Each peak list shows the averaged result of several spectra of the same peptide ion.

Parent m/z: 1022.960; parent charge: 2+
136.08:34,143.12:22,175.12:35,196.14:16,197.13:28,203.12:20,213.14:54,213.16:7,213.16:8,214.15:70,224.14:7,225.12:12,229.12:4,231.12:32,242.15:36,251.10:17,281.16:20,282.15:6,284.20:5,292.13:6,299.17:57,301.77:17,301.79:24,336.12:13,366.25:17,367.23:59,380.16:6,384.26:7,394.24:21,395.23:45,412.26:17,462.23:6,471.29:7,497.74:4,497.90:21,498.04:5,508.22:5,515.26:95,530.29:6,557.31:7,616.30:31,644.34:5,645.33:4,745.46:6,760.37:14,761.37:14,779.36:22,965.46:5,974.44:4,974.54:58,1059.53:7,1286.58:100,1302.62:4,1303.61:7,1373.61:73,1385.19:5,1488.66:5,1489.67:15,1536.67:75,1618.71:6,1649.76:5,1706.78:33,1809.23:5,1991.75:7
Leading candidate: QIGIYS[Phospho]PNGQQYTPQDR
Confidence: 99%
Modified residues: phosphorylation on S6
Chemical formula: C85H130N25O32P
Calculated mass: 2043.9051 Da
Matched intensity: 46%
Protein's organism: Escherichia coli
Residues the ladder does not order: Q1-I2, Y5-S6, P7-Q11, P14-D16
Annotated peaks:
- 175.12: y1
- 515.26: y4
- 616.30: y5
- 779.36: y6
- 1303.61: y11
- 242.15: b2
- 299.17: b3
- 412.26: b4
- 1286.58: y11-17
- 224.14: b2-18
- 225.12: b2-17
- 281.16: b3-18
- 282.15: b3-17
- 394.24: b4-18
- 395.23: b4-17
- 557.31: b5-18
- 644.34: b6-98
- 214.15: a2
- 384.26: a4
- 284.20: IGI internal
- 292.13: QY internal
- 136.08: immonium Y

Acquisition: Taxon: Escherichia coli. Fragmentation = HCD.